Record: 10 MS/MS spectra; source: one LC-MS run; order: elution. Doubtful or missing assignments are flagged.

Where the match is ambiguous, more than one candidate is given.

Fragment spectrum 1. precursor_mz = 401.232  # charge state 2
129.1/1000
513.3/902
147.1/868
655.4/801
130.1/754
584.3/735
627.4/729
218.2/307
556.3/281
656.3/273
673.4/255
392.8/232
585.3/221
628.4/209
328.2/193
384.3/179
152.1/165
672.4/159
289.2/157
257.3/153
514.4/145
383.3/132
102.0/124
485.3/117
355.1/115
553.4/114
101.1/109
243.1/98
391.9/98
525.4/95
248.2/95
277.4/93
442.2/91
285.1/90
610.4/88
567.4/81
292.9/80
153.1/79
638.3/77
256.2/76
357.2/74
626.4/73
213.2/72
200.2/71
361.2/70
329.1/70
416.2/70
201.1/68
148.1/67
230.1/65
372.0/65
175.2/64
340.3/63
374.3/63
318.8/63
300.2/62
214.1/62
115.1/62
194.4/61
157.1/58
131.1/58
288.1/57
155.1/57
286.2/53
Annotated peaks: {"147.1": "y_1+ +K", "218.2": "y_2+ +A", "289.2": "y_3+ +A", "256.2": "b_2+ +RV", "384.3": "b_3+ +Q", "513.3": "b_4+ +E", "257.3": "b_4++", "584.3": "b_5+ +A", "655.4": "b_6+ +A", "200.2": "y_2-H2O+", "567.4": "b_5-NH3+", "638.3": "b_6-NH3+", "129.1": "a_1+", "485.3": "a_4+", "556.3": "a_5+", "514.4": "b_4+ 13C", "585.3": "b_5+ 13C", "656.3": "b_6+ 13C"}
Shortlist:
* RVQEAAK	60%

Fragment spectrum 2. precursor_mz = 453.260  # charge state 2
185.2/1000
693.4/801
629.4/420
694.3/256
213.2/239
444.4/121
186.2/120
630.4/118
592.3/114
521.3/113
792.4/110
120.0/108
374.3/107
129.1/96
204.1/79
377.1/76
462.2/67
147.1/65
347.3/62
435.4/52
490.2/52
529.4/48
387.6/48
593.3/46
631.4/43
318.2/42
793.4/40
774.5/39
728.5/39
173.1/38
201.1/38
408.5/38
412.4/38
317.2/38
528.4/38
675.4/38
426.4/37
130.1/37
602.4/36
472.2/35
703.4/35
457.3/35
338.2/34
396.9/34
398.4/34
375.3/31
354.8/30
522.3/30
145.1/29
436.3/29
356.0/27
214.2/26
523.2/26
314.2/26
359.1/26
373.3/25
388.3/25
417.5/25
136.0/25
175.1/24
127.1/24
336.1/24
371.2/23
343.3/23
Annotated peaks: {"147.1": "y_1+ +K", "204.1": "y_2+ +G", "317.2": "y_3+ +I", "374.3": "y_4+ +G", "521.3": "y_5+ +M[Oxidation]", "592.3": "y_6+ +A", "693.4": "y_7+ +T", "792.4": "y_8+ +V", "213.2": "b_2+ +LV", "314.2": "b_3+ +T", "129.1": "y_1-H2O+", "675.4": "y_7-H2O+", "774.5": "y_8-H2O+", "185.2": "a_2+", "444.4": "precursor-H2O++", "375.3": "y_4+ 13C", "522.3": "y_5+ 13C", "593.3": "y_6+ 13C", "694.3": "y_7+ 13C", "793.4": "y_8+ 13C"}
Shortlist:
* LVTAM[Oxidation]GIGK	99%
Share of listed intensity explained: 60%

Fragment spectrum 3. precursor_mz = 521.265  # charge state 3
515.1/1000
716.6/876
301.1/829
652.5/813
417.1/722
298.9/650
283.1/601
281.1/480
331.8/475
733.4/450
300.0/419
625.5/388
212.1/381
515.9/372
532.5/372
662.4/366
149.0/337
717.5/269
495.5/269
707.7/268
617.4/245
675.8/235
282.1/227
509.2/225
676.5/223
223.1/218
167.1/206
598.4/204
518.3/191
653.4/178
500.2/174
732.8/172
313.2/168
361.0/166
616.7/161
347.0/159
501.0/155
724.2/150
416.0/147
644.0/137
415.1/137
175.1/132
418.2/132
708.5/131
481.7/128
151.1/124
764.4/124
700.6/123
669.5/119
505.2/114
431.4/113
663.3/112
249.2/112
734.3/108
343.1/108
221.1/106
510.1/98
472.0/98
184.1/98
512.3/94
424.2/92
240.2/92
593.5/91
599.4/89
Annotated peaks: none
Shortlist: no reliable match

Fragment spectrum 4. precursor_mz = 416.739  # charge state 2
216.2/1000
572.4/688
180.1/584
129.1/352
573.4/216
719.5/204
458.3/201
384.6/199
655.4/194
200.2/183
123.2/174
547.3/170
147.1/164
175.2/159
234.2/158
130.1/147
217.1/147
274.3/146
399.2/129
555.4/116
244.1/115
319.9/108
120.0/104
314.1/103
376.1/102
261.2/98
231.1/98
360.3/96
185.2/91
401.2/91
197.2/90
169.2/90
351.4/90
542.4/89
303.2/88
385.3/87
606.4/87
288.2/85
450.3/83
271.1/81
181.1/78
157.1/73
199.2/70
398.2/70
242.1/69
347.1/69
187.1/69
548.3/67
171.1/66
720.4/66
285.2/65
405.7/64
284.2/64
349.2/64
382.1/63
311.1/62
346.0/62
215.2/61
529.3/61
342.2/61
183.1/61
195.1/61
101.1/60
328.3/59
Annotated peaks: {"175.2": "y_1+ +R", "288.2": "y_2+ +L", "401.2": "y_3+ +L", "458.3": "y_4+ +G", "572.4": "y_5+ +N", "719.5": "y_6+ +M[Oxidation]", "360.3": "y_6++", "261.2": "b_2+ +LM[Oxidation]", "157.1": "y_1-H2O+", "271.1": "y_2-NH3+", "555.4": "y_5-NH3+", "347.1": "a_3+", "573.4": "y_5+ 13C", "720.4": "y_6+ 13C"}
Shortlist:
* LM[Oxidation]NGLLR	98%
Share of listed intensity explained: 26%
Source protein: Transcriptional repressor NrdR (nrdR, B8I3X2)
Location: 66-72

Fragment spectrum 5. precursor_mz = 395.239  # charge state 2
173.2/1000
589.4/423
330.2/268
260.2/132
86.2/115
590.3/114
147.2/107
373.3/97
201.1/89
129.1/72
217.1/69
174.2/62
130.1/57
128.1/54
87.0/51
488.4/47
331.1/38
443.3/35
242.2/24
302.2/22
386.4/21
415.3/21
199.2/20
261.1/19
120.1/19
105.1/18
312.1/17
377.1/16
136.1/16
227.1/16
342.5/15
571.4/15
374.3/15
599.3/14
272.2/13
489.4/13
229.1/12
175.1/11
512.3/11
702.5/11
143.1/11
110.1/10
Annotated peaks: {"147.2": "y_1+ +K", "260.2": "y_2+ +L", "373.3": "y_3+ +L", "488.4": "y_4+ +D", "589.4": "y_5+ +T", "201.1": "b_2+ +SI", "302.2": "b_3+ +T", "129.1": "y_1-H2O+", "242.2": "y_2-H2O+", "173.2": "a_2+", "386.4": "precursor-H2O++", "86.2": "imm(L/I)", "374.3": "y_3+ 13C", "489.4": "y_4+ 13C", "590.3": "y_5+ 13C"}
Shortlist:
* SITDLLK	95%
Share of listed intensity explained: 71%
Source protein: Chitinase II (Ccel_2893, B8I887)
Location: 136-142

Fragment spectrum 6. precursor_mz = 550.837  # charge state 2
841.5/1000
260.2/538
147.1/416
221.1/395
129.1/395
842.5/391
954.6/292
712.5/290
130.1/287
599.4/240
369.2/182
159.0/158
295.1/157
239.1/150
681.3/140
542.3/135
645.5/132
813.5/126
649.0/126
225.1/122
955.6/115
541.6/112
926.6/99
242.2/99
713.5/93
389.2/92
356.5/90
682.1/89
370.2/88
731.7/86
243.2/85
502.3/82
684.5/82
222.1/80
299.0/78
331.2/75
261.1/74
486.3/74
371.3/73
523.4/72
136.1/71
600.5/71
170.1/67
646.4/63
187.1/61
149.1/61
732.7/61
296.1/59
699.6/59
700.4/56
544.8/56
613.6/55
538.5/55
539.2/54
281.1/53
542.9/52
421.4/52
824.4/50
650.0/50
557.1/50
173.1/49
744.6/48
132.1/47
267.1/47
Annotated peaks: {"147.1": "y_1+ +K", "260.2": "y_2+ +L", "389.2": "y_3+ +E", "712.5": "b_6+", "841.5": "b_7+ +E", "954.6": "b_8+ +L", "129.1": "y_1-H2O+", "242.2": "y_2-H2O+", "225.1": "b_2-H2O+", "824.4": "b_7-NH3+", "684.5": "a_6+", "813.5": "a_7+", "926.6": "a_8+", "713.5": "b_6+ 13C", "842.5": "b_7+ 13C"}
Shortlist:
* KNIVKEELK	35%
* TAEKNLIAIK	15%
* KNIVKELEK	15%

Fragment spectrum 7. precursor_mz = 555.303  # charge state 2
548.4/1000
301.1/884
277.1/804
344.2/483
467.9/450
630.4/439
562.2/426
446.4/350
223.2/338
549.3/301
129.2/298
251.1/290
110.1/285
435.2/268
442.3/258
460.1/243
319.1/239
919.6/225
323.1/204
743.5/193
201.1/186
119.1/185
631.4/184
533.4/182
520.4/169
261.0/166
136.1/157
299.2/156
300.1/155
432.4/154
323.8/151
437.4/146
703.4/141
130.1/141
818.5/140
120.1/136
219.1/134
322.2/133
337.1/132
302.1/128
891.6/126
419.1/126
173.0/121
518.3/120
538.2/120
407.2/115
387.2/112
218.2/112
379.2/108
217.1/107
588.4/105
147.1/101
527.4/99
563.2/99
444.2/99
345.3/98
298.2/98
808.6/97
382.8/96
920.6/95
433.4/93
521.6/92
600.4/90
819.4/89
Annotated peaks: none
Shortlist: unassigned

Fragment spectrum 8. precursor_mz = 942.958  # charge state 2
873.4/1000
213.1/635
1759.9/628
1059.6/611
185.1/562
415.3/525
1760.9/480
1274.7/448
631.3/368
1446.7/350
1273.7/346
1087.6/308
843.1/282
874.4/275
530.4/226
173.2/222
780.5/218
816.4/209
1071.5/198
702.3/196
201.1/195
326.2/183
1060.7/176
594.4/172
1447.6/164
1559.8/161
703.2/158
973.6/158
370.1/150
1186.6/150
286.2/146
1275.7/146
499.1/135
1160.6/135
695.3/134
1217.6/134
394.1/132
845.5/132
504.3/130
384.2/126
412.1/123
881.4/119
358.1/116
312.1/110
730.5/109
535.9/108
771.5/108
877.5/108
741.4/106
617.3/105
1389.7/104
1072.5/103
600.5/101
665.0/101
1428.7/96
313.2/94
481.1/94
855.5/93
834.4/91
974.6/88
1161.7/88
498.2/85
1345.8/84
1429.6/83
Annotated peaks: none
Shortlist: not identified

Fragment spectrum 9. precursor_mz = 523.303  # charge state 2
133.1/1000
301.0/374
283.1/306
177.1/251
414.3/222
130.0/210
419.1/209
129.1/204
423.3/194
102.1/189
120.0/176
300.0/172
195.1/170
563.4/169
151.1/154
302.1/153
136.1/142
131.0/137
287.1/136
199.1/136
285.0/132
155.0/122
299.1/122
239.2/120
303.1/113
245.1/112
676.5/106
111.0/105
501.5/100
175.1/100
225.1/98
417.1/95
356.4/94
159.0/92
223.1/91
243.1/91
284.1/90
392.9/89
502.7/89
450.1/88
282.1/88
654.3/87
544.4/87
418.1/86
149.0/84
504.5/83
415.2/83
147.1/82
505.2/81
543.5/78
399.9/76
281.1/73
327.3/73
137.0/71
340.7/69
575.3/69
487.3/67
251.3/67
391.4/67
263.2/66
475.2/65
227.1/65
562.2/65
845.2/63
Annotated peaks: none
Shortlist: none found

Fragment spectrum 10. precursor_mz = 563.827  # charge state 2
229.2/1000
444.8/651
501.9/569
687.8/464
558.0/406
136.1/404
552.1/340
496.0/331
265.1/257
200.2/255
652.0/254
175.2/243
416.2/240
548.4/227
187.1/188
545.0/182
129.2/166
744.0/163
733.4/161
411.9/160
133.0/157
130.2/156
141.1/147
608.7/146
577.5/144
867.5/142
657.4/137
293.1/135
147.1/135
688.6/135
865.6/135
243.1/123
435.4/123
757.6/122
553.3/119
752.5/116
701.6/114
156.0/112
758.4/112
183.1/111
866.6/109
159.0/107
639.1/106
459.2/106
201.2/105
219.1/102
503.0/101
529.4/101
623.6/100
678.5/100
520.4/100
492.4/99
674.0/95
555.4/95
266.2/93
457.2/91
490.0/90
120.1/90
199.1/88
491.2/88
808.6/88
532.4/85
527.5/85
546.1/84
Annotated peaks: none
Shortlist: no peptide assigned

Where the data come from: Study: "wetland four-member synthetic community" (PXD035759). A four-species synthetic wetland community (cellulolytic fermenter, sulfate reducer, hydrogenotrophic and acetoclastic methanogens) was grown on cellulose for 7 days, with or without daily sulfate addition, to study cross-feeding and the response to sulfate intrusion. Conditions of this sample: organism: Ruminiclostridium cellulolyticum + Desulfovibrio vulgaris + Methanospirillum hungatei + Methanosaeta concilii; strain: H10 + Hildenborough + JF-1 + GP6; material: cells (quad-culture cell pellet); medium: modified VM medium with 10 g/L cellulose. The digest was prepared with trypsin. Instrument: LTQ Orbitrap Elite, HCD. Fragment tolerance: 0.5 m/z.